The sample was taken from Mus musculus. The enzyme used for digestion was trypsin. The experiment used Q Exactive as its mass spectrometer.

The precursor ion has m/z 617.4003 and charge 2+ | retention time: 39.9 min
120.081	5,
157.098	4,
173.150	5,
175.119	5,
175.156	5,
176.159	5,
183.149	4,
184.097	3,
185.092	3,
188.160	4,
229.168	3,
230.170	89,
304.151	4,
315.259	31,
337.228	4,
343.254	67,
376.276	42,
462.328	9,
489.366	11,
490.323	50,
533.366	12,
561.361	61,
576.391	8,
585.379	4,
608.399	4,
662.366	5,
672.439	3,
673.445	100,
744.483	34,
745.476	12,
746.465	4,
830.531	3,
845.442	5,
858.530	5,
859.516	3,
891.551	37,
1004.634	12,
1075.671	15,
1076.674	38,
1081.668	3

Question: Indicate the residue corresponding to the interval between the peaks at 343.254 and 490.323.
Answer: Observed difference: 147.069. Matching residue: phenylalanine (F). Residue mass: 147.068.

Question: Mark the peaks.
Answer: {"376.28": "y1 +K[TMT6plex]", "576.39": "y3 +SI", "673.45": "y4 +P", "337.23": "y4^2+", "744.48": "y5 +A", "891.55": "y6 +F", "343.25": "b1 +[TMT6plex]-L", "490.32": "b2 +F", "561.36": "b3 +A", "858.53": "b6 +PSI", "315.26": "a1", "462.33": "a2", "533.37": "a3", "830.53": "a6", "608.40": "precursor-18^2+", "157.10": "internal PS-28", "185.09": "internal PS", "120.08": "Imm-F", "230.17": "tag ion"}

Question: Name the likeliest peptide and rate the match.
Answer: [TMT6plex]-LFAPSIK[TMT6plex] (prob. 99%)

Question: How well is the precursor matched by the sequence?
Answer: We calculate m/z 617.4022, so the error is -3.1 ppm.